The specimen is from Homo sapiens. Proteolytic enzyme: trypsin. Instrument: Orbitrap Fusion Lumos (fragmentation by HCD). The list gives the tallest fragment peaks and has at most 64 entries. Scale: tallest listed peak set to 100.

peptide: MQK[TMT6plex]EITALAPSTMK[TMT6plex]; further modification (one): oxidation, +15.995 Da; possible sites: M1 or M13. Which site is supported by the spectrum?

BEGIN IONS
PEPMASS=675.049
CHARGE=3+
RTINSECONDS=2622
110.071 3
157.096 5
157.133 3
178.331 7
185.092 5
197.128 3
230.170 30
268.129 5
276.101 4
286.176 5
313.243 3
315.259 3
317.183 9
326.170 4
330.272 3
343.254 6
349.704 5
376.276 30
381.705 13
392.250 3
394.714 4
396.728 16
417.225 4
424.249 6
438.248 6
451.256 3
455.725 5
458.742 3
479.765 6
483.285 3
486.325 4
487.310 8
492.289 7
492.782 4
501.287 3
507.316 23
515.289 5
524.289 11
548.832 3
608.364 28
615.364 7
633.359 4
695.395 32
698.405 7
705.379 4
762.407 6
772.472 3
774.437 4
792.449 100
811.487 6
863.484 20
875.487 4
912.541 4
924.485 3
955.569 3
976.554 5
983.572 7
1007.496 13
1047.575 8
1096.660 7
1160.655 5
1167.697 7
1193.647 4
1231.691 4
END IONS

M1 accounts for y2 at 507.316, y4 at 695.395 and y5 at 792.449, which M13 cannot do. The modification is assigned to M1: M[Oxidation]QK[TMT6plex]EITALAPSTMK[TMT6plex].

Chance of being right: 99%
Peak annotations:
157.096  int(PS-CO)
185.092  int(PS)
230.170  whole tag
276.101  b2
286.176  int(ITA)
317.183  b3++
376.276  y1
381.705  b4++
396.728  y5++
438.248  b5++
479.765  b6-H2O++
486.325  int(QK[TMT6plex])
487.310  int(K[TMT6plex]E)
507.316  y2
524.289  b7++
608.364  y3
615.364  int(QK[TMT6plex]E)
633.359  b3
695.395  y4
698.405  b4-CH4SO
762.407  b4
774.437  y5-H2O
792.449  y5
811.487  b5-CH4SO
863.484  y6
875.487  b5
912.541  b6-CH4SO
983.572  b7-CH4SO
1047.575  b7
1096.660  b8-CH4SO
1160.655  b8
1167.697  b9-CH4SO
1231.691  b9